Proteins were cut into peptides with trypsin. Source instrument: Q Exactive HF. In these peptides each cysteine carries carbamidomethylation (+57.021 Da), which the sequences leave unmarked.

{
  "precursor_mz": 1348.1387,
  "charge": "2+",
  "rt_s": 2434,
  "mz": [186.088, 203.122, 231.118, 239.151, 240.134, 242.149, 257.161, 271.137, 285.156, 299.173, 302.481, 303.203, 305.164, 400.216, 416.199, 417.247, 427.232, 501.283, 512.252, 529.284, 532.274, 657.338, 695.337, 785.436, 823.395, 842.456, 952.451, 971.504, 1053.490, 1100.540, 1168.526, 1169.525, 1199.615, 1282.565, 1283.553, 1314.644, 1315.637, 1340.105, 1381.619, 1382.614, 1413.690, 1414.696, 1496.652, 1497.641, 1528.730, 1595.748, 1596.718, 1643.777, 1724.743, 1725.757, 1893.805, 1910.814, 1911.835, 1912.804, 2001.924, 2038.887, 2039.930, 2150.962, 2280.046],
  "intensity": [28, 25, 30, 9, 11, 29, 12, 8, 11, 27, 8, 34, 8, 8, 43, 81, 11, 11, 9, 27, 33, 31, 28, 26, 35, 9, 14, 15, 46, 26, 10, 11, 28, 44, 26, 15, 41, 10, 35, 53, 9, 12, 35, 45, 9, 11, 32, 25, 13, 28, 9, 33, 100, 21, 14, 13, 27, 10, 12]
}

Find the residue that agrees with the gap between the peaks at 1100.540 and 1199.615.
The difference is 99.075, which corresponds to valine (V), residue mass 99.068.

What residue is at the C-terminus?
The residue is lysine (K).

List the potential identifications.
MVGQLQKGEEVDVNDTEQYDNGVK (confidence 90%)

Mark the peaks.
186.09 int GQ, 203.12 a2, 231.12 b2, 242.15 int QL, 257.16 int QK, 285.16 int VGQ, 299.17 int GQL, 303.20 y3, 400.22 y4-NH3, 416.20 b4, 417.25 y4, 427.23 int GQLQ, 501.28 a5, 512.25 b5-NH3, 529.28 b5, 532.27 y5, 657.34 b6, 695.34 y6, 785.44 b7, 823.40 y7, 842.46 b8, 952.45 y8, 971.50 b9, 1053.49 y9, 1100.54 b10, 1168.53 y10, 1169.53 y10 isotope, 1199.62 b11, 1282.57 y11, 1314.64 b12, 1381.62 y12, 1382.61 y12 isotope, 1413.69 b13, 1414.70 b13 isotope, 1496.65 y13, 1595.75 y14, 1724.74 y15, 1893.81 y17-NH3, 1910.81 y17, 2038.89 y18, 2280.05 y20

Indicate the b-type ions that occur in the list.
b2, b4, b5, b6, b7, b8, b9, b10, b11, b12 and b13.